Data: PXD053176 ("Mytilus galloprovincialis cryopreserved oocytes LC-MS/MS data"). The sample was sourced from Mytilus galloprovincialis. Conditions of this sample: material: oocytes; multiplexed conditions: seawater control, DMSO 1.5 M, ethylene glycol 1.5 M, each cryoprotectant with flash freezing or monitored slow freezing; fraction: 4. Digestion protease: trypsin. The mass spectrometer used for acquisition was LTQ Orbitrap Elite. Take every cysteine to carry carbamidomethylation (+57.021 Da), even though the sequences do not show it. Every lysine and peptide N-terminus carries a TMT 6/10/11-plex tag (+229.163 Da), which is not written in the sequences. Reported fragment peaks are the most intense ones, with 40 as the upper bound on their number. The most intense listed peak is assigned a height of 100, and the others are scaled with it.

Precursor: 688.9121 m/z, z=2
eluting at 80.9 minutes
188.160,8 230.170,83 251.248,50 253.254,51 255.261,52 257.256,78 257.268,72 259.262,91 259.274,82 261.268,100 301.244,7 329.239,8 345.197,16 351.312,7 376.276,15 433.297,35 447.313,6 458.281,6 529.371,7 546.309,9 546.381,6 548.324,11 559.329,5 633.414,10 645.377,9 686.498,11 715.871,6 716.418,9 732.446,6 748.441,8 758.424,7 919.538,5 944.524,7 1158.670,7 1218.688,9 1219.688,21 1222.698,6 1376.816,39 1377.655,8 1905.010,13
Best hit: DITAGAATAK
Probability: 0.90
Modifications: only the fixed ones
Chemical formula: C54[13C]8H107N13[15N]2O19
Calculated mass: 1375.8077 Da
Precursor mass error: +1.4 ppm
Explained intensity: 19%
Precursor neutral mass: 1375.810 Da
Order not fixed by the main ion series: A4-A6, A7-T8
Labelled peaks:
| m/z | ion |
|---|---|
| 230.170 | whole tag |
| 345.197 | b1 |
| 376.276 | y1 |
| 447.313 | y2 |
| 458.281 | b2 |
| 559.329 | b3 |
| 758.424 | b6 |
| 919.538 | y8 |
| 1376.816 | parent |
Probably co-isolated: VKPENCEDSLGK/3 at m/z 688.39, with y2 433.297, y3 546.381, y4 633.414, b2 686.498, y5 748.441, y10 1377.655